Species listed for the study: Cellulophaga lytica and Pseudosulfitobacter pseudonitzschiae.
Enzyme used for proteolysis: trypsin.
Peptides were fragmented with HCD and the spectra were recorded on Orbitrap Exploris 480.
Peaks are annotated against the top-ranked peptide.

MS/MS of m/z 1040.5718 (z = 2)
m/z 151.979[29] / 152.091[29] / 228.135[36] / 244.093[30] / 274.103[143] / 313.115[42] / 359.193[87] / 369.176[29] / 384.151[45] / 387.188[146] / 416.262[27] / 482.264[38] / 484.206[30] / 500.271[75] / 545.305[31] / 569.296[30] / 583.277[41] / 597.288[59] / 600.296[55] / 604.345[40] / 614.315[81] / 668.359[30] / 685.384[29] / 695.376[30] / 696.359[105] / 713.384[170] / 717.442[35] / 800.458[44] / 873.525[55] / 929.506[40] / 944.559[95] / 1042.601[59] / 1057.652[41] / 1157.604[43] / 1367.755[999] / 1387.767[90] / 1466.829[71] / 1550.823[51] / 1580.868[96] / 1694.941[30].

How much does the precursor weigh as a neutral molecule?
Applying (m/z − 1.00728) × 2 yields 2079.129 Da.

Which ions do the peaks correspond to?
y4 416.262, y5 +E 545.305, y8 +AAI 800.458, y9 +E 929.506, y13 1367.755, y14 +V 1466.829, y15 +N 1580.868, b3 +SAD 274.103, b4 +I 387.188, b5 +L 500.271, b6 +N 614.315, b7 +V 713.384, b4-H2O 369.176, b5-H2O 482.264, b6-NH3 597.288, b7-H2O 695.376, b7-NH3 696.359, a4 359.193, int LN 228.135

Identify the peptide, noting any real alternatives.
SADILNVPIDLEAAIEIAGR (prob. 99%)
Likely interfering peptide: DGASAQYGSDAIAGVINMVLK, charge 2, m/z 1040.52; its peaks: b3 244.093, y5 604.345, y8 873.525, y9 944.559, y10 1057.652, y14 1387.767, y15 1550.823